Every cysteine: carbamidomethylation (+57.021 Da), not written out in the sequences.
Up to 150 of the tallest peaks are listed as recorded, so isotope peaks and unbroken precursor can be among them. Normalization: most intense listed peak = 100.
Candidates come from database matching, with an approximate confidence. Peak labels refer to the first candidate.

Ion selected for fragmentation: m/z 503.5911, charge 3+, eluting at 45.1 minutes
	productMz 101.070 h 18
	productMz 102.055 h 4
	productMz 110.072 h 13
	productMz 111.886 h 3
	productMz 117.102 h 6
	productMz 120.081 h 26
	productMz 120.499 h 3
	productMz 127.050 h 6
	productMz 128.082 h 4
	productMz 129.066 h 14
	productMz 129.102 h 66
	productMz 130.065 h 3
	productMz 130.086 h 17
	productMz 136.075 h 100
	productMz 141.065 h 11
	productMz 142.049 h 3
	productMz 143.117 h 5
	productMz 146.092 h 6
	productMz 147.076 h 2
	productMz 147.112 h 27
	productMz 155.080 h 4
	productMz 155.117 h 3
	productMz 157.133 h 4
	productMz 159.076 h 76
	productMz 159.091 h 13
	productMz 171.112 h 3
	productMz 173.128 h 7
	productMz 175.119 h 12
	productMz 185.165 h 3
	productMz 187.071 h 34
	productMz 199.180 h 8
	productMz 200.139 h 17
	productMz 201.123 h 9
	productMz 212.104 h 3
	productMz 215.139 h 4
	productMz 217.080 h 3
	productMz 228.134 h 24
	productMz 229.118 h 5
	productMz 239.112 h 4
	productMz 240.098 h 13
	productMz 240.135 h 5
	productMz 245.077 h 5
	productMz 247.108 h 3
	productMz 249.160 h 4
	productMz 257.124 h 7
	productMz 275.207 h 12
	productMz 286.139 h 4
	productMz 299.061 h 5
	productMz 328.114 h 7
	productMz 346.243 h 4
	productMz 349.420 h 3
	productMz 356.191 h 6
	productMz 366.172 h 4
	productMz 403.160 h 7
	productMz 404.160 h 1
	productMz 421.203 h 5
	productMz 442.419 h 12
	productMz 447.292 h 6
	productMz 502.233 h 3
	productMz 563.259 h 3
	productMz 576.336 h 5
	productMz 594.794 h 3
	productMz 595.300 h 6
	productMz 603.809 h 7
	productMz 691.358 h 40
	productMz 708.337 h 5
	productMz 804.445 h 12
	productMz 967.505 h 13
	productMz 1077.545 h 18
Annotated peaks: 147.112 is y1 | 275.207 is y2 | 346.243 is y3 | 447.292 is y4 | 576.336 is y5 | 691.358 is y6 | 804.445 is y7 | 967.505 is y8 | 187.071 is b2 | 286.139 is b3 | 129.102 is y1-H2O | 130.086 is y1-NH3 | 1077.545 is y9-H2O | 603.809 is y10-NH3++ | 159.076 is a2 | 143.117 is int AV-CO | 171.112 is int AV | 200.139 is int AK | 201.123 is int ID-CO | 217.080 is int DE-CO | 228.134 is int VQ | 229.118 is int ID | 245.077 is int DE | 257.124 is int QQ | 356.191 is int VQQ | 101.070 is Q immonium | 102.055 is E immonium | 136.075 is Y immonium
Peptide call: DAVQQYIDETAKK
Confidence: almost certain, 99%
Mods: none | Molecular formula: C65H105N17O24 | Theoretical neutral mass: 1507.7518 Da | Share of listed intensity explained: 69% | Bonds covered: 10 of 12 | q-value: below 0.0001

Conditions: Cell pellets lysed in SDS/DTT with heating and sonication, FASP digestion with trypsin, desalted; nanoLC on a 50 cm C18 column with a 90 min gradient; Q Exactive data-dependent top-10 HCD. The protease used was trypsin. Instrument = Q Exactive.